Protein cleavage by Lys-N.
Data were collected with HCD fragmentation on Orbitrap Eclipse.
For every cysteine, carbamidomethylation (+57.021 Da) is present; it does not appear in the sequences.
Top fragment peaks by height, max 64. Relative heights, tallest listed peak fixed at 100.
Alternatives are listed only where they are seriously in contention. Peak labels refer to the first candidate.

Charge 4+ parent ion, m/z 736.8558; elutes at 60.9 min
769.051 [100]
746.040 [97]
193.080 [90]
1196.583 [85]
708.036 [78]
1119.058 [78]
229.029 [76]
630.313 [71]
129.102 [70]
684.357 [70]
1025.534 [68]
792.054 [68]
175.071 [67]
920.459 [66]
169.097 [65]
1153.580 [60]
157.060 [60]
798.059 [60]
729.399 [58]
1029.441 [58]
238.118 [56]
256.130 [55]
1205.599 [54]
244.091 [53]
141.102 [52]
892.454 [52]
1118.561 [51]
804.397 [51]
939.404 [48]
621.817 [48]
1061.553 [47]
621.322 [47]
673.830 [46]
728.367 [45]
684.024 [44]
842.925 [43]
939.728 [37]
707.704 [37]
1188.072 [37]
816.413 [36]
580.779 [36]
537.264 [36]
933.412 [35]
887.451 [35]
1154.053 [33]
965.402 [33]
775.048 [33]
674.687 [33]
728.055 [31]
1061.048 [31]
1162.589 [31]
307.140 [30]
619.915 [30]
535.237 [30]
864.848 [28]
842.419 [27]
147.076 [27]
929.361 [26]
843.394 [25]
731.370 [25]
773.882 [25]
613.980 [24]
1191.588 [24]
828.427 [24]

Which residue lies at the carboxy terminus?
Serine [S].

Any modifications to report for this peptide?
No, there is none to report.

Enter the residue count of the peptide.
Number of residues: 29.

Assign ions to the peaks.
193.080  y2 +SS
535.237  y6
843.394  y18(2+)
729.399  b6
537.264  b9(2+) +PSC
580.779  b10(2+) +S
630.313  b11(2+) +V
673.830  b12(2+) +S
773.882  b14(2+) +IS
842.419  b15(2+) +H
920.459  b17(2+) +VG
613.980  b17(3+)
1025.534  b19(2+) +PI
684.024  b19(3+)
1061.048  b20(2+) +A
707.704  b20(3+)
1118.561  b21(2+) +D
746.040  b21(3+)
775.048  b22(3+) +S
1205.599  b23(2+) +S
175.071  y2-18
1153.580  b22-17(2+)
1196.583  b23-18(2+)
238.118  int APS-18
256.130  int APS
684.357  b19(3+) M+1
708.036  b20(3+) M+1
842.925  b15(2+) M+1
1061.553  b20(2+) M+1
1119.058  b21(2+) M+1

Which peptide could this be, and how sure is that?
KRFPEAPSCSVSISHVGPIADSSPASSSS (99%)

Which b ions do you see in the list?
b6, b9, b10, b11, b12, b14, b15, b17, b19, b20, b21, b22 and b23.

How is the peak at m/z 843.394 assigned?
Peak m/z 843.394 -> y18(2+): the last 18 residues (SISHVGPIADSSPASSSS), charge 2+.

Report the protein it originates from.
PHD finger protein 24 (PHF24, Q9UPV7), residues 326 to 354.